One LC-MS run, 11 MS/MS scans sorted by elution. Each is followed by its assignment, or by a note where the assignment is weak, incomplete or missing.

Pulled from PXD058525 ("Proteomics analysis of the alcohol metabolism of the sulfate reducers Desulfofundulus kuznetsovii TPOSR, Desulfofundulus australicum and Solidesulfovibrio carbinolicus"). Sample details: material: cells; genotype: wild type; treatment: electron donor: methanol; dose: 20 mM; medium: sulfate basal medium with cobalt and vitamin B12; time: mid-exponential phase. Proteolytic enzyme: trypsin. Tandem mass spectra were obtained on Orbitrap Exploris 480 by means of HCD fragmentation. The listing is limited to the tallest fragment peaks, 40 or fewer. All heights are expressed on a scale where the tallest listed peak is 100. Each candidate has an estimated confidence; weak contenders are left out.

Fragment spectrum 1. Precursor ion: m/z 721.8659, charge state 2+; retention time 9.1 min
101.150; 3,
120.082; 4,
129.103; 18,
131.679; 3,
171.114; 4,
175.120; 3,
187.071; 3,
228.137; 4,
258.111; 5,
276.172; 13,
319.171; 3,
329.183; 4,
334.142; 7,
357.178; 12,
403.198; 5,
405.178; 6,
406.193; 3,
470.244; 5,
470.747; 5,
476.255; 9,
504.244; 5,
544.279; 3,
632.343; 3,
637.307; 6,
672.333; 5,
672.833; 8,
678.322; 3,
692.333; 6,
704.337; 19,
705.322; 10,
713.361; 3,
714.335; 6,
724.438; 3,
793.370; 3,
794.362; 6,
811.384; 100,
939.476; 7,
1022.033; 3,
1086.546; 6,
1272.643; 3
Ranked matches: {"VAGEFKPGGGSHSGR": "confident, 99%"}
Cleavage: one end was not made by the enzyme | Order not shown by the fragments: G8-H12, S13-G14
Assigned peaks:
* 120.08 = imm(F)
* 171.11 = b2
* 175.12 = y1
* 187.07 = internal-GE
* 228.14 = b3
* 258.11 = internal-AGE
* 276.17 = internal-FK
* 319.17 = y3
* 329.18 = a4
* 334.14 = internal-GEF
* 357.18 = b4
* 405.18 = internal-AGEF
* 406.19 = y9 2+
* 470.24 = y10 2+
* 470.75 = y10 2+ isotope
* 476.26 = a5
* 504.24 = b5
* 632.34 = b6
* 672.33 = y14 2+
* 672.83 = y14 2+ isotope
* 713.36 = p-NH3 2+
* 714.34 = y8
* 793.37 = y9-H2O
* 794.36 = y9-NH3
* 811.38 = y9
* 939.48 = y10
* 1086.55 = y11

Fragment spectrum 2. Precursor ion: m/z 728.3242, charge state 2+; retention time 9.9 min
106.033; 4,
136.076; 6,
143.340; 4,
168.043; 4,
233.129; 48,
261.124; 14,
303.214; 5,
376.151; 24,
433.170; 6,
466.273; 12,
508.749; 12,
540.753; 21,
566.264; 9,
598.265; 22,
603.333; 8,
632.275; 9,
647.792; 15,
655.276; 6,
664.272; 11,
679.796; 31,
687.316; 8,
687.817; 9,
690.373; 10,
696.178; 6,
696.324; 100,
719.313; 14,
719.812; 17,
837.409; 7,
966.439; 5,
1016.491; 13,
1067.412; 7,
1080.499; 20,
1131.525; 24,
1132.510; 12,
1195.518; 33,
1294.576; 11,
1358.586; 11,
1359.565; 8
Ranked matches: {"PYDGGEM(+15.99)SHYRK": "confident, 98%"}
Cleavage: one end was not made by the enzyme | Order not shown by the fragments: none
Assigned peaks:
* 136.08 = imm(Y)
* 233.13 = a2
* 261.12 = b2
* 303.21 = y2
* 376.15 = b3
* 433.17 = b4
* 466.27 = y3
* 508.75 = y9-CH4SO 2+
* 540.75 = y9 2+
* 566.26 = y10-CH4SO 2+
* 598.27 = y10 2+
* 603.33 = y4
* 647.79 = y11-CH4SO 2+
* 655.28 = b11 2+
* 679.80 = y11 2+
* 690.37 = y5
* 696.32 = p-CH4SO 2+
* 719.31 = p-H2O 2+
* 719.81 = p-NH3 2+
* 837.41 = y6
* 966.44 = y7
* 1016.49 = y9-CH4SO
* 1080.50 = y9
* 1131.53 = y10-CH4SO
* 1195.52 = y10
* 1358.59 = y11

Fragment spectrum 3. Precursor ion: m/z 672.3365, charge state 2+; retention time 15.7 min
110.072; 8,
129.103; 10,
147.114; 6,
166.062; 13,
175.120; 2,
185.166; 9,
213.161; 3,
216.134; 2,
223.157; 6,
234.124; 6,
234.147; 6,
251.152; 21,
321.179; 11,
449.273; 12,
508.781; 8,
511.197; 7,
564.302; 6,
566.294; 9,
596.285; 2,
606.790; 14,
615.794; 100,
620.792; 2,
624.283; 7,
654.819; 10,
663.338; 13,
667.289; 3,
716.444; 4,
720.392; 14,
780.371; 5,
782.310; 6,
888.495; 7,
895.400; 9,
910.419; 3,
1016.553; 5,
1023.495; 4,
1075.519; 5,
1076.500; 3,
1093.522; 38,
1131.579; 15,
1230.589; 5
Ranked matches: {"IHD(-18.01)FEGVDKSSK": "likely, 65%", "IHDFE(-18.01)GVDKSSK": "unlikely, 25%"}
These differ only in where the modification sits.
Assigned peaks (first sequence):
* 110.07 = imm(H)
* 129.10 = y1-H2O
* 147.11 = y1
* 216.13 = y2-H2O
* 223.16 = a2
* 234.15 = y2
* 251.15 = b2
* 321.18 = y3
* 449.27 = y4
* 511.20 = internal-HD(-18.01)FE
* 564.30 = y5
* 596.29 = a5
* 606.79 = y11-H2O 2+
* 615.79 = y11 2+
* 624.28 = b5
* 663.34 = p-H2O 2+
* 720.39 = y7
* 780.37 = b7
* 895.40 = b8
* 1023.50 = b9
* 1075.52 = y10-H2O
* 1076.50 = y10-NH3
* 1093.52 = y10
* 1230.59 = y11

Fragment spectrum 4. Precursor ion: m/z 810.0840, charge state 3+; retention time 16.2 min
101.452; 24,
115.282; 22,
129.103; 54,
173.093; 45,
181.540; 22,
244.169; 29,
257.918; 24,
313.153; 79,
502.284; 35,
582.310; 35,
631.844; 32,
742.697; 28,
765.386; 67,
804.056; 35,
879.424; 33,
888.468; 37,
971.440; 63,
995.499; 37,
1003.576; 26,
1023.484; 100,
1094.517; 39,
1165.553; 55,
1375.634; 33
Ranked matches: {"TASAPAEKPAAPAVAAGSNPSYEAAK picked at isotope +1": "probable, 90%"}
Order not shown by the fragments: T1-A2, S3-A13, G17-S18, P20-K26
Assigned peaks:
* 129.10 = y1-H2O
* 173.09 = b2
* 313.15 = b4-H2O
* 582.31 = b13 2+
* 631.84 = b14 2+
* 765.39 = y7
* 879.42 = y8
* 1023.48 = y10
* 1094.52 = y11
* 1165.55 = y12

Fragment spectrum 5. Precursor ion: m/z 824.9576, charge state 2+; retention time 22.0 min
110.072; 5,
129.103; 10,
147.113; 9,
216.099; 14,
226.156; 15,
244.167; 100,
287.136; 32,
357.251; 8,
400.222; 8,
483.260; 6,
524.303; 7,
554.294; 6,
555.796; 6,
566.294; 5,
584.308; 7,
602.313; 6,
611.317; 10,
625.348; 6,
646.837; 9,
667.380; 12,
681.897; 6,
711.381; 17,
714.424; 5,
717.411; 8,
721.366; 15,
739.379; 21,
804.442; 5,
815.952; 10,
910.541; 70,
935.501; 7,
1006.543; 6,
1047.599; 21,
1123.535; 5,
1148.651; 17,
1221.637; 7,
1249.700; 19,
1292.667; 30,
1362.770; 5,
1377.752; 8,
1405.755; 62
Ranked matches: {"TNALTTHPVTGQALPK": "confident, 99%"}
Cleavage: one end was not made by the enzyme | Order not shown by the fragments: T1-N2, P8-V9, T10-Q12
Assigned peaks:
* 110.07 = imm(H)
* 129.10 = y1-H2O
* 147.11 = y1
* 216.10 = b2
* 226.16 = y2-H2O
* 244.17 = y2
* 287.14 = b3
* 357.25 = y3
* 400.22 = b4
* 483.26 = b5-H2O
* 524.30 = y10 2+
* 554.29 = internal-PVTGQA
* 584.31 = b6-H2O
* 602.31 = b6
* 611.32 = b12 2+
* 625.35 = y12 2+
* 646.84 = b13 2+
* 681.90 = y13 2+
* 711.38 = a7
* 714.42 = y7
* 717.41 = y14 2+
* 721.37 = b7-H2O
* 739.38 = b7
* 815.95 = p-H2O 2+
* 910.54 = y9
* 935.50 = b9
* 1047.60 = y10
* 1148.65 = y11
* 1221.64 = b12
* 1249.70 = y12
* 1292.67 = b13
* 1362.77 = y13
* 1377.75 = a14
* 1405.76 = b14

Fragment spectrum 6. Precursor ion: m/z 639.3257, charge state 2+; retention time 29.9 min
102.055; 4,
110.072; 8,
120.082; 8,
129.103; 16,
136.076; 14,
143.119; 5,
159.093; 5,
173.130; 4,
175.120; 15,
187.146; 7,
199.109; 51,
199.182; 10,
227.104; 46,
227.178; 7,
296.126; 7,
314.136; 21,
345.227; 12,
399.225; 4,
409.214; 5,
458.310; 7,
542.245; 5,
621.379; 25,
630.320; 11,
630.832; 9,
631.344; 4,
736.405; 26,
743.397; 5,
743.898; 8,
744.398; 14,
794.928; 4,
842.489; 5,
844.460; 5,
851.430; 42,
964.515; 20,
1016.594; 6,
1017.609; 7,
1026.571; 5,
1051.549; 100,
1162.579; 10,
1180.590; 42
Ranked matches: {"PESLDDYIAVR": "confident, 99%"}
Cleavage: one end was not made by the enzyme | Order not shown by the fragments: A9-V10
Assigned peaks:
* 102.06 = imm(E)
* 136.08 = imm(Y)
* 175.12 = y1
* 199.11 = a2
* 227.10 = b2
* 296.13 = b3-H2O
* 314.14 = b3
* 345.23 = y3
* 409.21 = b4-H2O
* 458.31 = y4
* 542.25 = b5
* 621.38 = y5
* 630.32 = p-H2O 2+
* 736.41 = y6
* 851.43 = y7
* 964.52 = y8
* 1051.55 = y9
* 1162.58 = y10-H2O
* 1180.59 = y10

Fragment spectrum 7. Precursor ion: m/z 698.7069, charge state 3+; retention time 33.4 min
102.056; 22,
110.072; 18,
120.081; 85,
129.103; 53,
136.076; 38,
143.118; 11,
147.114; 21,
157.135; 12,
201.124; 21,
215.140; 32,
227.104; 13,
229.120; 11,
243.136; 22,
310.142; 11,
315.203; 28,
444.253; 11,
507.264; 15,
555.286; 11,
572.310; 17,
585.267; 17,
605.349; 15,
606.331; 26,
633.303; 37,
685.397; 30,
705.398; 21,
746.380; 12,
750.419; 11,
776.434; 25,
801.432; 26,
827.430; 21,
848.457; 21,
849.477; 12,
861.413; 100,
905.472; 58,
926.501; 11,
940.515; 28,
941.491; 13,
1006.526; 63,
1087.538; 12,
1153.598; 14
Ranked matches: {"LEDGKNLGLFTGYLQEPAK picked at isotope +1": "confident, 99%"}
Order not shown by the fragments: L1-E2, D3-G8, P17-A18
Assigned peaks:
* 102.06 = imm(E)
* 120.08 = imm(F)
* 129.10 = y1-H2O
* 136.08 = imm(Y)
* 147.11 = y1
* 201.12 = y2-NH3
* 215.14 = a2
* 227.10 = internal-EP
* 243.14 = b2
* 315.20 = y3
* 444.25 = y4
* 555.29 = y5-NH3
* 572.31 = y5
* 685.40 = y6
* 827.43 = b8
* 848.46 = y7
* 905.47 = y8
* 940.52 = b9
* 1006.53 = y9
* 1153.60 = y10

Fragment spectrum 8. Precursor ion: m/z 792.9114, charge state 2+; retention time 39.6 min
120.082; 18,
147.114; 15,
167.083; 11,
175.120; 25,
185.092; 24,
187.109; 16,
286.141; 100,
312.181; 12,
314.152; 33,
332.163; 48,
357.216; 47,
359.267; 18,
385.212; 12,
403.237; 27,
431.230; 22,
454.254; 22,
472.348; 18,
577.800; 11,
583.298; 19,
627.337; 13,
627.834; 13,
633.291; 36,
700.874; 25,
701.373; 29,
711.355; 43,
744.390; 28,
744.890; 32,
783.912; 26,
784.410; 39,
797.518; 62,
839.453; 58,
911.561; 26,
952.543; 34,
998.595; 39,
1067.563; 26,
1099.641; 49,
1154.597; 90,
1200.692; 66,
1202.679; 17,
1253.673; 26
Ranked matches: {"PSFVSDIKQEAAHR": "confident, 99%"}
Cleavage: one end was not made by the enzyme | Order not shown by the fragments: none
Assigned peaks:
* 120.08 = imm(F)
* 167.08 = b2-H2O
* 175.12 = y1
* 185.09 = b2
* 187.11 = internal-VS
* 312.18 = y2
* 314.15 = b3-H2O
* 332.16 = b3
* 357.22 = internal-DIK
* 403.24 = a4
* 431.23 = b4
* 454.25 = y4
* 577.80 = y10 2+
* 583.30 = y5
* 627.34 = y11 2+
* 627.83 = y11 2+ isotope
* 633.29 = b6
* 700.87 = y12 2+
* 701.37 = y12 2+ isotope
* 711.36 = y6
* 744.39 = y13 2+
* 744.89 = y13 2+ isotope
* 783.91 = p-H2O 2+
* 784.41 = p-NH3 2+
* 839.45 = y7
* 952.54 = y8
* 1067.56 = y9
* 1154.60 = y10
* 1253.67 = y11

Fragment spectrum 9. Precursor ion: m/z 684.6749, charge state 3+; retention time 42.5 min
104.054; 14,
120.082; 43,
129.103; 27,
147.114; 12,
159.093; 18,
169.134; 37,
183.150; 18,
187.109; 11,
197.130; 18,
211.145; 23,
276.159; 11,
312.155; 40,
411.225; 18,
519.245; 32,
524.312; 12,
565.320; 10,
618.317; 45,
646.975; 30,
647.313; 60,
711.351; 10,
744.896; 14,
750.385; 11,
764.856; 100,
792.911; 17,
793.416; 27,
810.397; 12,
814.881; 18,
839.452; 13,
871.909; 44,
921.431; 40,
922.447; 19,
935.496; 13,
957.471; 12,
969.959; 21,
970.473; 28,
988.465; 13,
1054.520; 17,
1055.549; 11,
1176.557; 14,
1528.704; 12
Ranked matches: {"LPVDVPVDEMGFIVGGEEK and a sodium ion in place of a proton (+21.982 Da), position not fixed by the fragments": "probable, 90%"}
Assigned peaks:
* 104.05 = imm(M)
* 120.08 = imm(F)
* 129.10 = y1-H2O
* 147.11 = y1
* 169.13 = internal-PV-CO
* 183.15 = a2
* 197.13 = internal-PV
* 211.15 = b2
* 276.16 = y2
* 312.16 = internal-PVD
* 411.23 = internal-PVDV
* 519.25 = y5
* 524.31 = b5
* 618.32 = y6
* 764.86 = y14 2+
* 871.91 = y16 2+
* 921.43 = y17 2+
* 935.50 = y9
* 969.96 = y18 2+
* 1528.70 = y14

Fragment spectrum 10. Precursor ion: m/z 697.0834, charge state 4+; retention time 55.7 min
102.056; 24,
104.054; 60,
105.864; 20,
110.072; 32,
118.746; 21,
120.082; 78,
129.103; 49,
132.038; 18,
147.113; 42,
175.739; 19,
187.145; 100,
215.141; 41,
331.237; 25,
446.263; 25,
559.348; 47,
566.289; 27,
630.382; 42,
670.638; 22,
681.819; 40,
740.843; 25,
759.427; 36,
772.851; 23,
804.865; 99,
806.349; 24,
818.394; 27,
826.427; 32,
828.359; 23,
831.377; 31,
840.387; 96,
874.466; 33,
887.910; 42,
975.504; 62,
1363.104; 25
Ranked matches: {"TIVHDLFANTETVEAMTDEALDALK plus a potassium ion in place of a proton (+37.956 Da), site not determined": "probable, 90%"}
Assigned peaks:
* 102.06 = imm(E)
* 104.05 = imm(M)
* 110.07 = imm(H)
* 120.08 = imm(F)
* 129.10 = y1-H2O
* 147.11 = y1
* 187.15 = a2
* 215.14 = b2
* 331.24 = y3
* 446.26 = y4
* 559.35 = y5
* 566.29 = b5
* 630.38 = y6
* 759.43 = y7
* 772.85 = y14 2+
* 804.87 = b14 2+
* 828.36 = y15-H2O 2+
* 831.38 = b15-H2O 2+
* 840.39 = b15 2+
* 874.47 = y8
* 887.91 = y16 2+
* 975.50 = y9

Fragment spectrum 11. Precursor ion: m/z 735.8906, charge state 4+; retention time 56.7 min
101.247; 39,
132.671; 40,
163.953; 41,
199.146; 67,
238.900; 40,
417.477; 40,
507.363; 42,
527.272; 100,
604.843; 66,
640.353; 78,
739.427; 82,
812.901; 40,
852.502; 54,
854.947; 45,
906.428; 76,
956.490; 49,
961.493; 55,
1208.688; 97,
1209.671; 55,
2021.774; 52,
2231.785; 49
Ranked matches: {"VVSGYAAEEIVNAAEEVGADLIVLGTHGR picked at isotope +1": "probable, 90%"}
Order not shown by the fragments: S3-E9, I10-V17, G18-L21, G25-R29
Assigned peaks:
* 199.15 = b2
* 527.27 = y5
* 604.84 = y12 2+
* 640.35 = y6
* 739.43 = y7
* 852.50 = y8
* 906.43 = b9
* 1208.69 = y12